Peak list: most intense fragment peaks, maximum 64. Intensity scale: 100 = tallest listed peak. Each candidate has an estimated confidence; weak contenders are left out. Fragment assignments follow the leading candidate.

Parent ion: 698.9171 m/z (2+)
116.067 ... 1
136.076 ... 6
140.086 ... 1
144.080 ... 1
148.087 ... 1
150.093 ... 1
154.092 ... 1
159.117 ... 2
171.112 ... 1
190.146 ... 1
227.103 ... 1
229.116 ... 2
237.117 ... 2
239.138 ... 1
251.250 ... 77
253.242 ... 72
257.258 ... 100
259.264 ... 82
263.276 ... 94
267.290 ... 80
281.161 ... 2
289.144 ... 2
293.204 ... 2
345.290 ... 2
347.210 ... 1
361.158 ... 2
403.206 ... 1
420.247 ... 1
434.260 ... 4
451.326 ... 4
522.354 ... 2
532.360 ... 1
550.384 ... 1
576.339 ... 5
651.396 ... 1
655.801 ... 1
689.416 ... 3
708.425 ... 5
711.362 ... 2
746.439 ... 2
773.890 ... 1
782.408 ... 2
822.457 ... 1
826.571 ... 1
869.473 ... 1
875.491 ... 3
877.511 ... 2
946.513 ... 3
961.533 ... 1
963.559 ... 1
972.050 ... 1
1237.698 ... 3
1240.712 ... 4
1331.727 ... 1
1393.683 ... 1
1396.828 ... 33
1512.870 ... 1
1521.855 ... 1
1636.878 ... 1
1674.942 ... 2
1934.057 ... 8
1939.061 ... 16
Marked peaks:
m/z 434.260: b1
m/z 451.326: y1
m/z 522.354: y2
m/z 576.339: b3
m/z 651.396: y3
m/z 689.416: b4
m/z 708.425: y4
m/z 746.439: b5
m/z 875.491: b6
m/z 946.513: b7
m/z 1396.828: parent
ID: [TMTpro]-EAALGEAK[TMTpro] [moderate]
Precursor neutral mass: 1395.820 Da

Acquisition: In terms of species, the sample is from Cricetulus griseus. Experimental condition: run type: fraction series; strain: CHO-K1 GS; material: cells; extract: tryptic peptides, high pH reversed-phase fraction; fraction: fraction 2. Digestion enzyme: trypsin. The instrument was timsTOF Pro.